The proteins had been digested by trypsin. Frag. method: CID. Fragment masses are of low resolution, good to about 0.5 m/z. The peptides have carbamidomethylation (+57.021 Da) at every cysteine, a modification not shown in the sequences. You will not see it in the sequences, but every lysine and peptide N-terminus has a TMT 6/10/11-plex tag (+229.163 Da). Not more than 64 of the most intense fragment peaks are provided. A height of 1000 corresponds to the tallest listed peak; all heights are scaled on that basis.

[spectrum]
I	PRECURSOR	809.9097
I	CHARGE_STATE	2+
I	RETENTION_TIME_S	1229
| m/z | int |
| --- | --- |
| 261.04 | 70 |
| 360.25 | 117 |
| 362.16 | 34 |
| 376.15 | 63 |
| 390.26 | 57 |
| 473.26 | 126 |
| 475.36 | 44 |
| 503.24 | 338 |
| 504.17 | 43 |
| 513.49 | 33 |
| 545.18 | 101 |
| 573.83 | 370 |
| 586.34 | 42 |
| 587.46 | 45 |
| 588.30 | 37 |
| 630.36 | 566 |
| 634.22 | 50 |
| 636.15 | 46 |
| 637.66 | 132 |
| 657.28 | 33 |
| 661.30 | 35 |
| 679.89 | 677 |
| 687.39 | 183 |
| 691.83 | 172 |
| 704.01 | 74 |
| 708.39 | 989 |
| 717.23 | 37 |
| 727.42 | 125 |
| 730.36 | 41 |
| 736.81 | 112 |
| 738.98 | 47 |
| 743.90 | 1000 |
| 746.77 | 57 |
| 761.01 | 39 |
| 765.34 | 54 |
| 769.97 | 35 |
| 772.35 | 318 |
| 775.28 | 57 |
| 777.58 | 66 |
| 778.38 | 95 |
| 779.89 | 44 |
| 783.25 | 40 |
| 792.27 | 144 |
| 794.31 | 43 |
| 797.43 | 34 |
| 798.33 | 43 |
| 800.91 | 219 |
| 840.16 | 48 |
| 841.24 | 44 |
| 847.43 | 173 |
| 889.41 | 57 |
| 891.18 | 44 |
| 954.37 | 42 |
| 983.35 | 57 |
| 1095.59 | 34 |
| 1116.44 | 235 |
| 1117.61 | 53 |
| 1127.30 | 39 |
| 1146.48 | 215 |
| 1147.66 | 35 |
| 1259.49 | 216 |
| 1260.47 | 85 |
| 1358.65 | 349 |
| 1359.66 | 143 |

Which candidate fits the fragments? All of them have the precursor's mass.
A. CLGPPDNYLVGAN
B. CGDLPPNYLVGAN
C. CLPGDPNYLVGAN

C; CLPGDPNYLVGAN. b and y ions that find a matching peak: 12 for A, 11 for B and 14 for C.

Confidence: 0.99
Ions assigned:
m/z 261.04: y3
m/z 360.25: y4
m/z 473.26: y5
m/z 847.43: y8
m/z 1116.44: y11
m/z 390.26: b1
m/z 503.24: b2
m/z 657.28: b4
m/z 772.35: b5
m/z 983.35: b7
m/z 1146.48: b8
m/z 1259.49: b9
m/z 1358.65: b10
m/z 362.16: a1
m/z 475.36: a2
m/z 800.91: parent-H2O²⁺
m/z 504.17: b2 M+1
m/z 1117.61: y11 M+1
m/z 1147.66: b8 M+1
m/z 1260.47: b9 M+1
m/z 1359.66: b10 M+1